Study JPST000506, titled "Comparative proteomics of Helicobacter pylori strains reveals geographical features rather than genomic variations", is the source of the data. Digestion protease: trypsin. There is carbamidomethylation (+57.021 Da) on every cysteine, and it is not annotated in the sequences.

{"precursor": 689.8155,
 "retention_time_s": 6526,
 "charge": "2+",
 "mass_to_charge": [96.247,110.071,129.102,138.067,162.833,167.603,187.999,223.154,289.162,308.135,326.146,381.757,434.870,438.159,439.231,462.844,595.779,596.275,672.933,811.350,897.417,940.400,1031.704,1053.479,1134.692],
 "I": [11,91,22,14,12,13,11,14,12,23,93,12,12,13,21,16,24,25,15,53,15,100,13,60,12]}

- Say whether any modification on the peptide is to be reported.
  No modification to report.

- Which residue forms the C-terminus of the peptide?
  Arginine (R)

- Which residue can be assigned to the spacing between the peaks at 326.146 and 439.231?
  Gap of 113.085 observed, consistent with residue mass 113.084 for leucine or isoleucine (L/I).

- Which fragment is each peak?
  y2 at 289.162, y6 at 811.350, y7 at 940.400, y8 at 1053.479, y9^2 at 595.779, b3 at 326.146, b4 at 439.231, b3-H2O at 308.135, imm H at 110.071, y9^2+i at 596.275

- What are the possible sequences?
  - TSHIEYETENR, probability 99%

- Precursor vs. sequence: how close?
  m/z (calc) = 689.8153; error = +0.3 ppm.

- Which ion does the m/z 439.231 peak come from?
  The ion at m/z 439.231 is b4, corresponding to the first 4 residues (TSHI), charge 1+.